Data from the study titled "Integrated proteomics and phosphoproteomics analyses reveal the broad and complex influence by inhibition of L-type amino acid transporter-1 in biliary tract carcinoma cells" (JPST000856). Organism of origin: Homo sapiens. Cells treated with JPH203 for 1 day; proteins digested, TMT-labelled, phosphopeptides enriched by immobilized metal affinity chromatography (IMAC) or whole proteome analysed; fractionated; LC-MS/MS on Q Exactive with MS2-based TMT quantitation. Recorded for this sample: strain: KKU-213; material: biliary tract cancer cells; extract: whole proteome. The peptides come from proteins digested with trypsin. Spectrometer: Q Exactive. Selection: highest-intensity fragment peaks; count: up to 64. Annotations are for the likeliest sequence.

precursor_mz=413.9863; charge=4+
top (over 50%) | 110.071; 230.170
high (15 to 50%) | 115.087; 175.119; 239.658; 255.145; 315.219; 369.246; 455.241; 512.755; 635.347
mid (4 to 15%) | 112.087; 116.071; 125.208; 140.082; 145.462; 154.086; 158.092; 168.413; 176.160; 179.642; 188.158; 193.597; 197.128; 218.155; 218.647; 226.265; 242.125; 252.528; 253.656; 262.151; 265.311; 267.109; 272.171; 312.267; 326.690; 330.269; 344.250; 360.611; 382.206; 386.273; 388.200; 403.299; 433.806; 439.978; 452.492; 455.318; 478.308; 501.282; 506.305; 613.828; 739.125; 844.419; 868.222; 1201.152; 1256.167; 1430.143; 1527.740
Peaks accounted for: 175.12 = y(1) +R; 272.17 = y(2) +P; 315.22 = y(3)^2+ +K[TMT6plex]; 501.28 = y(6)^2+ +QED; 386.27 = b(1) +[TMT6plex]-R; 326.69 = b(3)^2+ +HE; 455.24 = b(5)^2+ +QE; 512.76 = b(6)^2+ +D; 158.09 = y(1)-NH3; 255.15 = y(2)-NH3; 506.31 = b(2)-NH3; 253.66 = b(2)-NH3^2+; 635.35 = b(3)-NH3; 382.21 = b(4)-NH3^2+; 110.07 = immonium H; 112.09 = immonium R-NH3; 230.17 = intact tag
Proposed peptide: [TMT6plex]-RHEQEDK[TMT6plex]PR [99%]
Mods: a TMT 6/10/11-plex tag on the N-terminus and a TMT 6/10/11-plex tag on K7
Elemental formula: C64[13C]8H119N21[15N]2O21
Protein's organism: Homo sapiens
Order not shown by the fragments: H2-E3, Q4-E5